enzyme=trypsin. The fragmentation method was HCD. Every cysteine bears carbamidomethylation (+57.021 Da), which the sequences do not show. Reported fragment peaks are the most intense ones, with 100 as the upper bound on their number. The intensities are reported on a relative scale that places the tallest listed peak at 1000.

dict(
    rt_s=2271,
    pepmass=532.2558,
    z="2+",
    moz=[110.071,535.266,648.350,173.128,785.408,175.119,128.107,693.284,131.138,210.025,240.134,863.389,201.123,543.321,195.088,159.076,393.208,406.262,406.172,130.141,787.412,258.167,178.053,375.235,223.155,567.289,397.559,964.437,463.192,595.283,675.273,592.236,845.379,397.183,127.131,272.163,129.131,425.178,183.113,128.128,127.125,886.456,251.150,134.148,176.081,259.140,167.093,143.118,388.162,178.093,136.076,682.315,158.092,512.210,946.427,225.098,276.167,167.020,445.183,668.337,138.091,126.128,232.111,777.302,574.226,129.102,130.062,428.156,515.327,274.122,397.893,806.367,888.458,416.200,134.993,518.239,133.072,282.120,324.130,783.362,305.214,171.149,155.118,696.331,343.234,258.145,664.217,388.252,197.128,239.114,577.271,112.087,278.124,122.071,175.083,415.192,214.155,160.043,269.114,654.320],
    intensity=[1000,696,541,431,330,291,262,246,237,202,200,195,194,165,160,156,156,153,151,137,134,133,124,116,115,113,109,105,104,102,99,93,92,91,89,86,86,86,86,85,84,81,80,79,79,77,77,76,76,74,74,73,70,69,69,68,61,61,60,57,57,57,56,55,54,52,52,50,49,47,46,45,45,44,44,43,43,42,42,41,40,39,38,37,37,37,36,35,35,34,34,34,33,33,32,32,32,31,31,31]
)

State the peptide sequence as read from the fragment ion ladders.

Precursor neutral mass is 1062.497 Da (m/z 532.2558, charge state 2+).

For the y series, read from the C-terminus and start from water plus a proton (19.018):
y2 269.114: +250.096 = a gap that may be S + Y (this step gives no order)
y3 406.172: +137.058 = H
y4 463.192: +57.020 = G
y5 592.236: +129.044 = E
y6 693.284: +101.048 = T
y7 806.367: +113.083 = L/I
y8 863.389: +57.022 = G
y9 964.437: +101.048 = T
How far from the last y ion to MH+? 99.07 = V

b ions, from the N-terminus, starting at a proton (1.007):
b2 201.123: +200.116 = a gap that may be L/I + S, or T + V (this step gives no order)
b3 258.145: +57.022 = G

Result: VTGLTEGH<250.096>, incomplete where a mass is shown. Leu and Ile weigh the same, so both are written L.

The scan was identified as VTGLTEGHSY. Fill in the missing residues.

250.096 = SY (calculated 250.095)
Its calculated mass is 1062.498 Da, and the precursor gives 1062.497.

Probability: 0.99
Peaks accounted for: immonium H = 110.071, immonium Y = 136.076, a2+ = 173.128, b2-H2O+ = 183.113, b2+ = 201.123, b3-H2O+ = 240.134, b3+ = 258.145, y2+ = 269.114, int(TGL) = 272.163, int(GHS) = 282.120, int(EGH) = 324.130, y3-H2O+ = 388.162, y3+ = 406.172, int(TEGH) = 425.178, y4-H2O+ = 445.183, y4+ = 463.192, y5-H2O+ = 574.226, y5+ = 592.236, y6-H2O+ = 675.273, y6+ = 693.284, y7+ = 806.367, y8-H2O+ = 845.379, y8+ = 863.389, y9-H2O+ = 946.427, y9+ = 964.437